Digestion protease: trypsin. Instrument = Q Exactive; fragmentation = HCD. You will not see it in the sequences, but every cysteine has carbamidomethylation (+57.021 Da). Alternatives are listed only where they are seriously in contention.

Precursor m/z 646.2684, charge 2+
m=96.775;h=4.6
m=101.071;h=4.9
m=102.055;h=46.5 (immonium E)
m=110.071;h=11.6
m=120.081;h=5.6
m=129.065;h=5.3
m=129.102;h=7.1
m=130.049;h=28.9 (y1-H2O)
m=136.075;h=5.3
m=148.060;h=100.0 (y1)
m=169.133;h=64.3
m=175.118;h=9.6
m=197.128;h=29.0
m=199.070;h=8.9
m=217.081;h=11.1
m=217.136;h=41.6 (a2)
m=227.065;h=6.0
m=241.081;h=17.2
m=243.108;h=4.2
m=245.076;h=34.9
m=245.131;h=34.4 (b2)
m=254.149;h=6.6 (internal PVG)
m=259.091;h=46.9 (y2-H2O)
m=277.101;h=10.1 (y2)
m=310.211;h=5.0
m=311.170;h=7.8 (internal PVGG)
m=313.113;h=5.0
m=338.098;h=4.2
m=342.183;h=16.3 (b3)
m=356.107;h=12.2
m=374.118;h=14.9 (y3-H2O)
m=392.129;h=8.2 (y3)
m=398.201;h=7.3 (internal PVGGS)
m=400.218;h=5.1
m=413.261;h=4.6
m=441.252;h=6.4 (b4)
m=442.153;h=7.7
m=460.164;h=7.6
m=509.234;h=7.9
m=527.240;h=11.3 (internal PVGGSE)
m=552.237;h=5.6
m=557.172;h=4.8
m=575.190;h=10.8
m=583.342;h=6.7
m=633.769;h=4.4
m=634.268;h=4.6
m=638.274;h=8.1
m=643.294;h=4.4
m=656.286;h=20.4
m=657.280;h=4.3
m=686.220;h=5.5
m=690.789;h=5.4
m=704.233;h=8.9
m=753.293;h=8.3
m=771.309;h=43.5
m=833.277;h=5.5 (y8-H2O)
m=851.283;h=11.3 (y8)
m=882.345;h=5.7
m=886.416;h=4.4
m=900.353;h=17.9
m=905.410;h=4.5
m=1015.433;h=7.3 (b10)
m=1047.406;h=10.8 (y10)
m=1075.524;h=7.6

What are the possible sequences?
LMPVGGSEEDEE [99%]